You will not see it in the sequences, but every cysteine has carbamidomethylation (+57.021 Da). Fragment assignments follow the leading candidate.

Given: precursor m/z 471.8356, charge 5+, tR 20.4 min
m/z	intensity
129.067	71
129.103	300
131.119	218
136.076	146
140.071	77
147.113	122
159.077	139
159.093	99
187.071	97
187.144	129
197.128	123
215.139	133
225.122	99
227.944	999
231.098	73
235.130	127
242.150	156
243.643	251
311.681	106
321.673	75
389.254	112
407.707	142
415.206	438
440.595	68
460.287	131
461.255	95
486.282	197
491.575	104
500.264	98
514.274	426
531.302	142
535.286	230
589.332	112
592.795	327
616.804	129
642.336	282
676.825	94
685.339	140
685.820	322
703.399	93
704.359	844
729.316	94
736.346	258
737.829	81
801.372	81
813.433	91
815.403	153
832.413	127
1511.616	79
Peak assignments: 147.11 (y1), 461.26 (y3), 685.34 (y5), 813.43 (y6), 535.29 (y9++), 592.80 (y10++), 685.82 (y12++), 736.35 (y13++), 415.21 (b4), 514.27 (b5), 642.34 (b6), 321.67 (b6++), 129.10 (y1-H2O), 676.83 (y12-H2O++), 486.28 (a5), 159.09 (immonium W)
What it could be:
#1 SRGNVQLETGEDAGQKSHWQK | 0.99
Mods: none
Theoretical neutral mass: 2354.1363 Da
Share of listed intensity explained: 39%
Protein match: Kinase (Itpka, A0AAX6PYB8)
Location: 148-168
Precursor neutral mass: 2354.142 Da
Order not fixed by the main ion series: S1-N4, L7-E8, G10-E11, A13-Q15, S17-H18, W19-Q20

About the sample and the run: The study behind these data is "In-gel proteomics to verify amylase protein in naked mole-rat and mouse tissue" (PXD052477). Organisms in this study: Mus musculus and Heterocephalus glaber. Recorded for this sample: extract: in-gel tryptic digest. The protease here was trypsin. Mass spectrometer: Orbitrap Exploris 480. Fragmentation method: HCD.